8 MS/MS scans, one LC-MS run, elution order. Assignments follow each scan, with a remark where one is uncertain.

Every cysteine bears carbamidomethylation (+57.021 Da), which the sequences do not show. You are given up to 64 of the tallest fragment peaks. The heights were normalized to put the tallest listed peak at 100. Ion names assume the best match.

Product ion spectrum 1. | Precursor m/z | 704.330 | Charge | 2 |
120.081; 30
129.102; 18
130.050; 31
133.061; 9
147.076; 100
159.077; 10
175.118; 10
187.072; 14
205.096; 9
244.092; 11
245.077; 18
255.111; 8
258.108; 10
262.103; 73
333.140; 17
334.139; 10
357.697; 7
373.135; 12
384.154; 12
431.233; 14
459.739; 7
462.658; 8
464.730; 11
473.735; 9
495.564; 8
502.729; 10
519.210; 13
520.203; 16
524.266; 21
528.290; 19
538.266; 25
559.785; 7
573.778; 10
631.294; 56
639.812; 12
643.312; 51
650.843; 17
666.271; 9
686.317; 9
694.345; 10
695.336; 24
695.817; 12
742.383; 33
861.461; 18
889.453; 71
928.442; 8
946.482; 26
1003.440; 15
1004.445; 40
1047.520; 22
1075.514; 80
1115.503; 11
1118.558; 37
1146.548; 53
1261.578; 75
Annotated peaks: 120.081 [imm. F] | 130.050 [y1-NH3] | 147.076 [y1] | 159.077 [int. GE-CO] | 187.072 [int. GE] | 205.096 [int. FG] | 244.092 [y2-H2O] | 245.077 [y2-NH3] | 258.108 [int. GEA] | 262.103 [y2] | 333.140 [y3] | 334.139 [int. FGE] | 373.135 [int. GEAD] | 464.730 [b8-H2O++] | 473.735 [b8++] | 519.210 [y5] | 528.290 [b4] | 538.266 [b9++] | 573.778 [b10++] | 631.294 [b11++] | 643.312 [b5] | 666.271 [y6] | 695.817 [precursor-NH3++] | 742.383 [b6] | 861.461 [a7] | 889.453 [b7] | 946.482 [b8] | 1047.520 [a9] | 1075.514 [b9] | 1118.558 [a10] | 1146.548 [b10] | 1261.578 [b11]
Best candidate: RKQN(deam)DVFGEADQ
How sure: 75%
Other candidates: RKQ(deam)NDVFGEADQ (20%)
The site of the modification is ambiguous.

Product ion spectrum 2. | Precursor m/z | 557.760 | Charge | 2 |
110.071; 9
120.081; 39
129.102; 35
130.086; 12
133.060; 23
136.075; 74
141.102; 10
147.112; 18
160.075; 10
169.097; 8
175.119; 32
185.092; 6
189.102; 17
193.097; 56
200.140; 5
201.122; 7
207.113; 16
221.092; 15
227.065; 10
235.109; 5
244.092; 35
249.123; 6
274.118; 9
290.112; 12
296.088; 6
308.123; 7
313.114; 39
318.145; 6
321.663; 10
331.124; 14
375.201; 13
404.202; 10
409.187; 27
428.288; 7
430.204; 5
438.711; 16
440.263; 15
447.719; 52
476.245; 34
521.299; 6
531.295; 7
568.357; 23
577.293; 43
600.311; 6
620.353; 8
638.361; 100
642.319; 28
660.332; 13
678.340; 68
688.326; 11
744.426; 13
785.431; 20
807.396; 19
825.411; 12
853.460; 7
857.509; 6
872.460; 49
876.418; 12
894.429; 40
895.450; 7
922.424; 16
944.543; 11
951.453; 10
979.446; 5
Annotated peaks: 120.081 [imm. F] | 136.075 [imm. Y] | 175.119 [y1] | 185.092 [int. T(-h2o)T] | 193.097 [a2] | 207.113 [int. SF-CO] | 221.092 [b2] | 235.109 [int. SF] | 290.112 [b3-H2O] | 308.123 [b3] | 318.145 [int. SFT(-h2o)] | 321.663 [y6-H2O++] | 375.201 [y3] | 404.202 [y7++] | 438.711 [y8-H2O++] | 447.719 [y8++] | 476.245 [y4] | 577.293 [y5] | 642.319 [y6-H2O] | 660.332 [y6] | 807.396 [y7] | 876.418 [y8-H2O] | 894.429 [y8]
Best candidate: GYSFT(-h2o)TTAER
How sure: 80%
Other candidates: GYS(-h2o)FTTTAER (5%)
The site of the modification is ambiguous.

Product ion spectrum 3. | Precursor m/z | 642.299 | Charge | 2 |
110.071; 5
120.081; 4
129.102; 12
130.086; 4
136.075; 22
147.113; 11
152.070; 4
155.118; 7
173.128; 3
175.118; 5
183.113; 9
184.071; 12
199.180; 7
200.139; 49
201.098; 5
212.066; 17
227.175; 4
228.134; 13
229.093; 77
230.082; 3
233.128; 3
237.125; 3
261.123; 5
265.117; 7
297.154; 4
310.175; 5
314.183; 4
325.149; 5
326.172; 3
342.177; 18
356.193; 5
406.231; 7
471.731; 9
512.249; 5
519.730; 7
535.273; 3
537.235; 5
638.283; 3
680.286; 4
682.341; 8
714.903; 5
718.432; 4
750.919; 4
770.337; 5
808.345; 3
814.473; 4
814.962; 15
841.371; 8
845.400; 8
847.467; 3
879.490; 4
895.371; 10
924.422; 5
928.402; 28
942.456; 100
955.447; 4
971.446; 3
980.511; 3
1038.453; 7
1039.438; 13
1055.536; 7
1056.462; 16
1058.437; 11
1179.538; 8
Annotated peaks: 129.102 [y1-H2O] | 130.086 [y1-NH3] | 136.075 [imm. Y] | 147.113 [y1] | 200.139 [a2] | 228.134 [b2] | 310.175 [y2] | 356.193 [b3] | 512.249 [y3] | 519.730 [y8-H2O++] | 770.337 [y5] | 841.371 [y6] | 928.402 [y7] | 1038.453 [y8-H2O] | 1039.438 [y8-NH3] | 1056.462 [y8]
Best candidate: NLQSAEEW(ox)YK
How sure: 75%

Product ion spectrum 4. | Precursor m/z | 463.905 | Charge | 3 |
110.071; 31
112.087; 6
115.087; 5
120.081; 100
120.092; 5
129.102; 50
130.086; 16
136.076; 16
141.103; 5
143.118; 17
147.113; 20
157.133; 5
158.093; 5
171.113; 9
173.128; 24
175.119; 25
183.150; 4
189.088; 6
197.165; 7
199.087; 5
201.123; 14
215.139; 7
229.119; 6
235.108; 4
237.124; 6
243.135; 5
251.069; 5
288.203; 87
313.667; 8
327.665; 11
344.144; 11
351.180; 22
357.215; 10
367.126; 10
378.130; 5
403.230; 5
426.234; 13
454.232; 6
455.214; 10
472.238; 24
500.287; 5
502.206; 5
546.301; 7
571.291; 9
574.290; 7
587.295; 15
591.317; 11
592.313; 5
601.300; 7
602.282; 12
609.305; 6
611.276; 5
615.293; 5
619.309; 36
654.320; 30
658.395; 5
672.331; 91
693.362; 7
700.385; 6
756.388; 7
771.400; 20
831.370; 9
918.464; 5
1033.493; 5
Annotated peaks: 112.087 [imm. R-NH3] | 120.081 [imm. F] | 158.093 [y1-NH3] | 175.119 [y1] | 201.123 [int. LD-CO] | 229.119 [int. LD] | 288.203 [y2] | 327.665 [y6-H2O++] | 344.144 [int. LDD] | 351.180 [b6-NH3++] | 357.215 [b3] | 378.130 [int. DDF] | 403.230 [y3] | 454.232 [b4-H2O] | 455.214 [b4-NH3] | 472.238 [b4] | 591.317 [a5] | 601.300 [b5-H2O] | 602.282 [b5-NH3] | 619.309 [b5] | 654.320 [y6-H2O] | 672.331 [y6] | 771.400 [y7] | 918.464 [y8] | 1033.493 [y9]
Best candidate: KLDDFVET(-h2o)GDIR
How sure: 60%
Other candidates: KLDDFVE(-h2o)TGDIR (25%)
The site of the modification is ambiguous.

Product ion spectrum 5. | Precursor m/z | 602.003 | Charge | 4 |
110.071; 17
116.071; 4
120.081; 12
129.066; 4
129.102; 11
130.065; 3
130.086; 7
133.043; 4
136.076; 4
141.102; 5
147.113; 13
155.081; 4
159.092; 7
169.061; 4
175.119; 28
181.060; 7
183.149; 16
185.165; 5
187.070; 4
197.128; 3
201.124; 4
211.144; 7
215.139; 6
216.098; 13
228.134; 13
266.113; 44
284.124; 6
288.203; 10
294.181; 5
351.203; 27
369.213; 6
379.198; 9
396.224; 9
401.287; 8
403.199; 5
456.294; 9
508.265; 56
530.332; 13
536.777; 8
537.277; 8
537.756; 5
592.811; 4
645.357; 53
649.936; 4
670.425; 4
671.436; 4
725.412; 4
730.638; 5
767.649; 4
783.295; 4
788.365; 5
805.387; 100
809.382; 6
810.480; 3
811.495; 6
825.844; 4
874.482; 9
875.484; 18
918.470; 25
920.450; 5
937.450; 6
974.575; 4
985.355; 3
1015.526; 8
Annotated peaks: 110.071 [imm. H] | 120.081 [imm. F] | 129.102 [y1-H2O] | 130.086 [y1-NH3] | 133.043 [imm. C(cam)] | 147.113 [y1] | 159.092 [imm. W] | 216.098 [b2] | 294.181 [y2] | 537.756 [y8++] | 649.936 [y15+++] | 730.638 [y17+++] | 809.382 [y6] | 825.844 [y13++] | 937.450 [y7]
Best candidate: SQLECHSDQN(deam)MHQAEEWFK
How sure: 60%
Other candidates: SQLECHSDQ(deam)NMHQAEEWFK (25%)
The site of the modification is ambiguous.

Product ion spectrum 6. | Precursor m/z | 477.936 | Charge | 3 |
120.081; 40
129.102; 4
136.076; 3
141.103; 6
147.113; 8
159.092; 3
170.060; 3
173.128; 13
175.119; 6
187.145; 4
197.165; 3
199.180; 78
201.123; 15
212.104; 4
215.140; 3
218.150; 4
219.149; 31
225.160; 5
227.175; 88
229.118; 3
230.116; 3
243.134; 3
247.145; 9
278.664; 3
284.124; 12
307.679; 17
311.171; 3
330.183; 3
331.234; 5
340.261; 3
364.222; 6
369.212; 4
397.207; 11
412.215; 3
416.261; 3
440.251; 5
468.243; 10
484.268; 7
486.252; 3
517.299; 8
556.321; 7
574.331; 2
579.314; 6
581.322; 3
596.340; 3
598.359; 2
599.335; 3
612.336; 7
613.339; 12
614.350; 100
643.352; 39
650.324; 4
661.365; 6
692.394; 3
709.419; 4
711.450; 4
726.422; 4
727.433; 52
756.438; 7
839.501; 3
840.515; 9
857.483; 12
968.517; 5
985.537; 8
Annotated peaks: none made
Best candidate: none found

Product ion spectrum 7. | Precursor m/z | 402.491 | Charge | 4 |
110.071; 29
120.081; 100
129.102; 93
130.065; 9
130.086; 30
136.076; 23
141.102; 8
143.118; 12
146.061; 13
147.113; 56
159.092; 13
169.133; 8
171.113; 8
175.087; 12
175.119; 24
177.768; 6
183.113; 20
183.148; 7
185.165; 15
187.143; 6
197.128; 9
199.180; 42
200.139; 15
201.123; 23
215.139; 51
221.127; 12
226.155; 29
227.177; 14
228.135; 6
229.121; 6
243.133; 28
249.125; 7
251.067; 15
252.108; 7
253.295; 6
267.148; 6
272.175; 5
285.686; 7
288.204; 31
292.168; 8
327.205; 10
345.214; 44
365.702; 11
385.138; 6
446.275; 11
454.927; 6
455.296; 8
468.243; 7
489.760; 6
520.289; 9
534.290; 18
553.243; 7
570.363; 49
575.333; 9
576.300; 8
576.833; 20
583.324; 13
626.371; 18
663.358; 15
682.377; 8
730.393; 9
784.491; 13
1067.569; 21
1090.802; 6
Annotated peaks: 129.102 [y1-H2O] | 130.086 [y1-NH3] | 147.113 [y1] | 199.180 [a2] | 227.177 [b2] | 285.686 [y5++] | 327.205 [y3-H2O] | 345.214 [y3] | 455.296 [y4-H2O] | 520.289 [y10++] | 570.363 [y5] | 576.833 [y11++] | 626.371 [y12++] | 682.377 [y13-NH3++] | 784.491 [y7]
Best candidate: LLEVLS(-h2o)GETLPKPTK
How sure: 45%
Other candidates: LLEVLSGE(-h2o)TLPKPTK (35%); LLEVLSGET(-h2o)LPKPTK (10%)
The site of the modification is ambiguous.

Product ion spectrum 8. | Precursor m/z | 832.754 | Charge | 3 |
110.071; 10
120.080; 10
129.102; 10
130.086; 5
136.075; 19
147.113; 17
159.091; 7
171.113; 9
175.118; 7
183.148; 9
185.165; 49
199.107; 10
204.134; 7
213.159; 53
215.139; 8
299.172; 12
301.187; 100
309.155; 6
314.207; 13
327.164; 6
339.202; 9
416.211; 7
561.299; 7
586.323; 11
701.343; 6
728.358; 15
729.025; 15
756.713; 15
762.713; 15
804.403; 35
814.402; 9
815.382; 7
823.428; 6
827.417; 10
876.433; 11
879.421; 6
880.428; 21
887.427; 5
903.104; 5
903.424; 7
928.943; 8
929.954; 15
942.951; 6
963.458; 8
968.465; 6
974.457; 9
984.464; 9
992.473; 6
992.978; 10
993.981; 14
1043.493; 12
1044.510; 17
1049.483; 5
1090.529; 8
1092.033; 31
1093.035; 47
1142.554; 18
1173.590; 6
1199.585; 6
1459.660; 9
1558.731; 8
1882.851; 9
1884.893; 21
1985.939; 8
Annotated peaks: 129.102 [y1-H2O] | 130.086 [y1-NH3] | 147.113 [y1] | 159.091 [imm. W] | 171.113 [int. GL] | 185.165 [a2] | 199.107 [int. TP] | 204.134 [y2] | 213.159 [b2] | 215.139 [int. LT] | 301.187 [y3] | 309.155 [int. PTQ-H2O] | 314.207 [b3] | 327.164 [int. PTQ] | 416.211 [y4] | 586.323 [y6] | 701.343 [y7] | 728.358 [y20+++] | 879.421 [y16++] | 887.427 [y8] | 928.943 [y17++] | 974.457 [y9] | 984.464 [y18-NH3++] | 992.978 [y18++] | 1043.493 [y19++] | 1092.033 [y20++] | 1142.554 [y21++]
Best candidate: VLTPTQVM(ox)NRPS(-h2o)SISWDGLDPGK
How sure: 40%
Other candidates: VLTPTQVM(ox)NRPSS(-h2o)ISWDGLDPGK (40%)
The site of the modification is ambiguous.

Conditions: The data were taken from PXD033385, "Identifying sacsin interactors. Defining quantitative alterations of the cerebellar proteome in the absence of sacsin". Species listed for the study: Homo sapiens and Mus musculus. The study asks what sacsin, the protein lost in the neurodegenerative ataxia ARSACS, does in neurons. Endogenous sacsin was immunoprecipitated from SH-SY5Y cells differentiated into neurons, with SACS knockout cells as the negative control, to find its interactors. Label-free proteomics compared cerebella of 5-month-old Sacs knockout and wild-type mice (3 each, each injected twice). Sample details: strain: C57BL/6; material: cerebellum; genotype: Sacs knockout; extract: whole tissue lysate (8 M urea); method: Orbitrap Exploris 480. Digestion was done with trypsin. Fragmentation was done with HCD.